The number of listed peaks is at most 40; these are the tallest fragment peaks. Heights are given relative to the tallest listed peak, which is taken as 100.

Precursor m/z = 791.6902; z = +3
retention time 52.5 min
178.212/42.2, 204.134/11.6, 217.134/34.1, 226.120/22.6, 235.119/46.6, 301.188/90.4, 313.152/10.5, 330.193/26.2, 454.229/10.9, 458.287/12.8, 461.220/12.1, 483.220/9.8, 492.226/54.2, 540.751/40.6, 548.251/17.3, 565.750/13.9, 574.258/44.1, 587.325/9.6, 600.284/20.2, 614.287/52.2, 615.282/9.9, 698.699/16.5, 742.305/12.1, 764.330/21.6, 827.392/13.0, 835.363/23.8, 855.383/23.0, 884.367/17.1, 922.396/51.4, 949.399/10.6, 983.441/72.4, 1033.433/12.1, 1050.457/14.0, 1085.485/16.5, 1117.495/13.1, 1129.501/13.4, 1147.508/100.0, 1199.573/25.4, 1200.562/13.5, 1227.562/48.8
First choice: HPLKPDIQPFPQSASESC(cam)PGK plus an iron(III) ion in place of three protons (+52.911 Da), site not determined
Reliability: 0.90
Precursor neutral mass: 2372.049 Da
Explained peaks:
204.134	y2
301.188	y3
461.220	y4
548.251	y5
764.330	y7
835.363	y8
922.396	y9
1050.457	y10
1147.508	y11
574.258	y11²⁺
235.119	b2
1033.433	y10-NH3
1129.501	y11-H2O
565.750	y11-NH3²⁺
330.193	b3-H2O
458.287	b4-H2O
226.120	internal QP
313.152	internal PQS

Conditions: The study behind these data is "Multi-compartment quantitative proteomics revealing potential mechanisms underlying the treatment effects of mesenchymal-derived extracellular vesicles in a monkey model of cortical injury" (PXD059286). Species of origin: Macaca mulatta. Aged female rhesus monkeys received a cortical injury to the hand area of primary motor cortex and were given intravenous vehicle (PBS) or mesenchymal stromal cell-derived extracellular vesicles; brain tissue, CSF and plasma proteomes were profiled over time. These runs are depleted plasma collected 14 days after injury, before the second infusion, from six monkeys. Experimental condition: material: depleted plasma; health: cortical injury of primary motor cortex; time: 14 days after injury (before second infusion). Proteolysis was carried out with trypsin. Acquisition details: instrument Orbitrap Fusion Lumos, fragmentation HCD.